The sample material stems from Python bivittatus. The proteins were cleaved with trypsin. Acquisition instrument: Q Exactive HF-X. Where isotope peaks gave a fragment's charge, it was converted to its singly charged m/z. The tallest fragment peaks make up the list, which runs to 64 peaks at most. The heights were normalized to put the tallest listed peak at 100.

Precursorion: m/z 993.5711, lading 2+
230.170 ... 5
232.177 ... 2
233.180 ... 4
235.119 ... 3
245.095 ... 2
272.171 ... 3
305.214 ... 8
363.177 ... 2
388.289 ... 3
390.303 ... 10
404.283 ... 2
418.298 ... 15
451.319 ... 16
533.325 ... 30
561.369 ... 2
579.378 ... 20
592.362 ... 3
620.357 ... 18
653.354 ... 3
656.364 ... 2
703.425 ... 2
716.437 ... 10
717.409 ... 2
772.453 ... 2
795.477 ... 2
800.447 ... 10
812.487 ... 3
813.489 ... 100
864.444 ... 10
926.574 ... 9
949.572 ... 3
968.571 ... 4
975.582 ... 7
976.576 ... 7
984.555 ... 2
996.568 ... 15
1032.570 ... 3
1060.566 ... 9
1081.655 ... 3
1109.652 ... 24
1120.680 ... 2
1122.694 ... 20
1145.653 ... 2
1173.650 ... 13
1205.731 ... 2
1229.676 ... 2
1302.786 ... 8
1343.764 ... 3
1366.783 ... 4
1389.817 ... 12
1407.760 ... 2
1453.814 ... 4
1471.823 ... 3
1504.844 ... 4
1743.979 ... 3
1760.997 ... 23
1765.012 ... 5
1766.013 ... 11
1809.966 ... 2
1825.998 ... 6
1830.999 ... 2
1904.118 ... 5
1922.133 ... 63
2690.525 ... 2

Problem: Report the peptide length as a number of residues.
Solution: The peptide has 12 residues.

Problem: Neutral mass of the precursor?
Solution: Computed: 1985.128 Da. Method: (m/z − 1.00728) × 2.

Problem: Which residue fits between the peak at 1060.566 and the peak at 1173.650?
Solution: The gap equals 113.084 and corresponds to leucine or isoleucine (L/I), which has a residue mass of 113.084.

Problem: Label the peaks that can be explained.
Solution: 451.319 = y1 +K[+304.2071]; 579.378 = y2 +Q; 716.437 = y3 +H; 813.489 = y4 +P; 926.574 = y5 +I; 1122.694 = y7 +PV; 1366.783 = y9 +PM[+15.9949]; 1453.814 = y10 +S; 418.298 = b1 +[+304.2071]-I; 533.325 = b2 +D; 620.357 = b3 +S; 717.409 = b4 +P; 864.444 = b5 +M[+15.9949]; 1060.566 = b7 +PV; 1173.650 = b8 +I; 1407.760 = b10 +PH; 561.369 = y2-H2O; 795.477 = y4-H2O; 1205.731 = y8-CH4SO; 1302.786 = y9-CH4SO; 1389.817 = y10-CH4SO; 1504.844 = y11-CH4SO; 800.447 = b5-CH4SO; 996.568 = b7-CH4SO; 1109.652 = b8-CH4SO; 1343.764 = b10-CH4SO; 1471.823 = b11-CH4SO; 390.303 = a1; 592.362 = a3; 1032.570 = a7; 1145.653 = a8; 984.555 = precursor-H2O(2+); 235.119 = int. PH; 245.095 = int. PM[+15.9949]; 363.177 = int. PHQ; 305.214 = tag ion

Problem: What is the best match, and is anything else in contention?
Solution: [+304.2071]-IDSPM[+15.9949]PVIPHQK[+304.2071]
Confidence: confident

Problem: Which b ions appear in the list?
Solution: b1, b2, b3, b4, b5, b7, b8 and b10.

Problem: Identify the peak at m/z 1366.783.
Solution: mz=1366.783; ion=y9; description=the last 9 residues (PMPVIPHQK), charge 1+

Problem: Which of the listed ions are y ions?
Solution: y1, y2, y3, y4, y5, y7, y9 and y10.